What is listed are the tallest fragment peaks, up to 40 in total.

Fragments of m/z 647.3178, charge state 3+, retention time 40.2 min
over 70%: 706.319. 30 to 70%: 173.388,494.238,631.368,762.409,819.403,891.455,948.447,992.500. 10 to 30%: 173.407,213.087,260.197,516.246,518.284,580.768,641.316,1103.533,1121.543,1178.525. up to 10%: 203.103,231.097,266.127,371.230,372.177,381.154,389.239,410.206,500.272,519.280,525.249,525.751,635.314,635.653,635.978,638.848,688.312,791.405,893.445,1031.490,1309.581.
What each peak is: y2 (260.197), y3 (389.239), y4 (518.284), y5 (631.368), y6 (762.409), y7 (891.455), y8 (992.500), y9 (1121.543), b2 (266.127), b3 (381.154), b4 (494.238), b6 (706.319), b7 (819.403), b7 2+ (410.206), b8 (948.447), b9 2+ (525.249), b10 (1178.525), b11 (1309.581), y3-H2O (371.230), y4-H2O (500.272), y9-H2O (1103.533), b6-H2O (688.312), b9-H2O (1031.490), b9-H2O 2+ (516.246), b10-H2O 2+ (580.768), a7 (791.405), precursor-H2O 3+ (641.316), int. ET-CO (203.103), int. PN(+0.98) (213.087), int. ET (231.097), int. LEE (372.177), b9 2+ M+1 (525.751)
Proposed peptide: HQDLPN(+0.98)LETEMLEEIK (95%)
Molecular formula: C83H134N20O31S; Theoretical neutral mass: 1938.9245 Da; Bond coverage: 12 of 15; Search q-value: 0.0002; Taxon: Ferrimicrobium acidiphilum; Observed mass: 1938.932 Da; Stretches of unproven order: H1-Q2, P5-N6, I15-K16

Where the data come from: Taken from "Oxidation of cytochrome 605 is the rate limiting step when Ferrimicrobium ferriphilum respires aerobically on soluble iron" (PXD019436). Biological source: Ferrimicrobium acidiphilum DSM 19497. Experimental condition: run type: fraction series; strain: DSM 19497; material: cells; fraction: basic reverse phase fraction 05. Cleavage enzyme: trypsin. Instrument and fragmentation method: Orbitrap Fusion, HCD.